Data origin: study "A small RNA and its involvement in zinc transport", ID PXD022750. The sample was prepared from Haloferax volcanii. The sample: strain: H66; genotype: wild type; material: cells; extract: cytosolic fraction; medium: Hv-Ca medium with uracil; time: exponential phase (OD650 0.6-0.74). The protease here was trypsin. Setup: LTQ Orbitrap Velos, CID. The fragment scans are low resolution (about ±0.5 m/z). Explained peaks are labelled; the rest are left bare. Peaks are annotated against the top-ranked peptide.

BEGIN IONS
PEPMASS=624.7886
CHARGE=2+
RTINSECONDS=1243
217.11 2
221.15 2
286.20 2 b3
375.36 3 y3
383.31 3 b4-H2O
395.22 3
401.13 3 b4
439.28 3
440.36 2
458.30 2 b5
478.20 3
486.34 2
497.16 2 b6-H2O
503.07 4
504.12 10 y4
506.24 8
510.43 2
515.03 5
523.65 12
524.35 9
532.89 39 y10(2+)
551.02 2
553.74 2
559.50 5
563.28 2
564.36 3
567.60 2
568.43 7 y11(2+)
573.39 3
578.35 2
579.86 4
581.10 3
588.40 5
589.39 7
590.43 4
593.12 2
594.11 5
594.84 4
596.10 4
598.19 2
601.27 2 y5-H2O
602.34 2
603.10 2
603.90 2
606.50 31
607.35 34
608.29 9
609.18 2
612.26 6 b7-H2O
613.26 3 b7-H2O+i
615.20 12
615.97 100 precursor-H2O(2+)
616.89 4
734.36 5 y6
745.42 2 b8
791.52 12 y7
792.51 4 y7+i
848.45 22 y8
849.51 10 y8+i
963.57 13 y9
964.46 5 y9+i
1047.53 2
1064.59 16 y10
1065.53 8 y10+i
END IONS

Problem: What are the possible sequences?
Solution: LATDGGDDETVR, 99%

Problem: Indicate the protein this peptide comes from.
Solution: histidine kinase (FQA18_04710, A0A558GDD9), residues 165 to 176 (other genes whose proteins hold it: 2).

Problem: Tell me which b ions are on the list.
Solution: b3, b4, b5 and b8.

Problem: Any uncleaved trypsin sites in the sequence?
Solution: It has none.

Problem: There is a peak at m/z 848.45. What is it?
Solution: The signal at m/z 848.45 corresponds to y8, namely the last 8 residues (GGDDETVR), charge 1+.